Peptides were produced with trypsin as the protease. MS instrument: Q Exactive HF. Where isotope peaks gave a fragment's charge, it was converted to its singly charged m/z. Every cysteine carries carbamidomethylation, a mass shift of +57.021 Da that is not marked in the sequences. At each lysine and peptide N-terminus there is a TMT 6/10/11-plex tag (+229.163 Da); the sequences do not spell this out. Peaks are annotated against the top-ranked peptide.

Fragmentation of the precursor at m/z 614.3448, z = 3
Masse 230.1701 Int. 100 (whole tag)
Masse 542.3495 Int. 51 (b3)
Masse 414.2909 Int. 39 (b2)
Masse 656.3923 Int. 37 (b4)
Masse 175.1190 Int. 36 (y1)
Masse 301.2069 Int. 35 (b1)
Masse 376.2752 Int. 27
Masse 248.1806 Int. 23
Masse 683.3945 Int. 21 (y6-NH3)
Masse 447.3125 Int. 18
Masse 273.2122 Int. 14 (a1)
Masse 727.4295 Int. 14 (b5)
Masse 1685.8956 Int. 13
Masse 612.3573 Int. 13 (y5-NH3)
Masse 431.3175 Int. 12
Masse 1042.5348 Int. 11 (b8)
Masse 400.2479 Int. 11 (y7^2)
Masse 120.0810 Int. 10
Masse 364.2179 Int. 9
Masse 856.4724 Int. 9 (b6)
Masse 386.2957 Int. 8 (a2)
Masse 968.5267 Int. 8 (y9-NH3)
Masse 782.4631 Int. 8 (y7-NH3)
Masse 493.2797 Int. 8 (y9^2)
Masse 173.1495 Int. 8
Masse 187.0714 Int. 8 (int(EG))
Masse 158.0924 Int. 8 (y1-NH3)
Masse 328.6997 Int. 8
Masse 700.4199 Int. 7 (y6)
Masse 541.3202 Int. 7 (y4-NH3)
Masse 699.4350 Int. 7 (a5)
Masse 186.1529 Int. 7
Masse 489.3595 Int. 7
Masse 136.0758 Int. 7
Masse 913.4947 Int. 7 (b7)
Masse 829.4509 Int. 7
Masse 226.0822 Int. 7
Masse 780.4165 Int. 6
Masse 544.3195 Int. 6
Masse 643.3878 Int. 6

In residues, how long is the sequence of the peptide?
The peptide has 15 residues.

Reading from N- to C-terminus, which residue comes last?
That is arginine (R).

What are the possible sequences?
1. ALQNAEGEVAALNRR	99%

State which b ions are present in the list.
b1, b2, b3, b4, b5, b6, b7 and b8.

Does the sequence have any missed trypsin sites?
The enzyme failed to cut after R14, giving a count of 1.

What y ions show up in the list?
y1, y6, y7 and y9.